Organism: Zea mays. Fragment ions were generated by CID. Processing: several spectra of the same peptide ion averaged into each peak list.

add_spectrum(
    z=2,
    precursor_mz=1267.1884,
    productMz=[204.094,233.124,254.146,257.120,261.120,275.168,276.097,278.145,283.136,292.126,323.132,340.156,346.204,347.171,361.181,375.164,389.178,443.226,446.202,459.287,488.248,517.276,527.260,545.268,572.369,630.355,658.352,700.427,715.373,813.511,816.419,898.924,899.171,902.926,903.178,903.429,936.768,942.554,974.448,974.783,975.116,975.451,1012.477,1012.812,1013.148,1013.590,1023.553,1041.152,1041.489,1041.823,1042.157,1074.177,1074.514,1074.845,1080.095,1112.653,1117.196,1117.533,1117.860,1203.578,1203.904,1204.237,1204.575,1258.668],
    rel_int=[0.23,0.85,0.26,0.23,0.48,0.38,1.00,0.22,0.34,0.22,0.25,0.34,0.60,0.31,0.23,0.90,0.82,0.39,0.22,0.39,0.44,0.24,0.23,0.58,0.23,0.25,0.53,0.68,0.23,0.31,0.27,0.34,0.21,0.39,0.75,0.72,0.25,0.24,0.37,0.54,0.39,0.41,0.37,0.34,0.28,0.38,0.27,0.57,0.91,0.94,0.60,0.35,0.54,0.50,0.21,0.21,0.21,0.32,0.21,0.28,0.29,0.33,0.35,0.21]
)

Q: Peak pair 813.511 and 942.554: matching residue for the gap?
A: That is a gap of 129.043, so it matches glutamate (E) (residue mass 129.043).

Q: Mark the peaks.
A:
y3: 275.17
y4: 346.20
y5: 459.29
y6: 572.37
y8: 700.43
y9: 813.51
y10: 942.55
y11: 1013.59
y12: 1112.65
y23++: 1023.55
y24++: 1080.10
b3: 276.10
b4: 375.16
b5: 488.25
b6: 545.27
b7: 658.35
b8: 715.37
b9: 816.42
b6-H2O: 527.26
a4: 347.17
a6: 517.28
a7: 630.36
p-NH3++: 1258.67
int(AAFA): 361.18

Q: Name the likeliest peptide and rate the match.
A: SGMVLGLGTGSTAAFAVAEIGALLAAGK
Confidence: high
Other contenders: none in contention

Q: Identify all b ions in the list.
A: b3, b4, b5, b6, b7, b8 and b9.

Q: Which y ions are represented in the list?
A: y3, y4, y5, y6, y8, y9, y10, y11, y12, y23 and y24.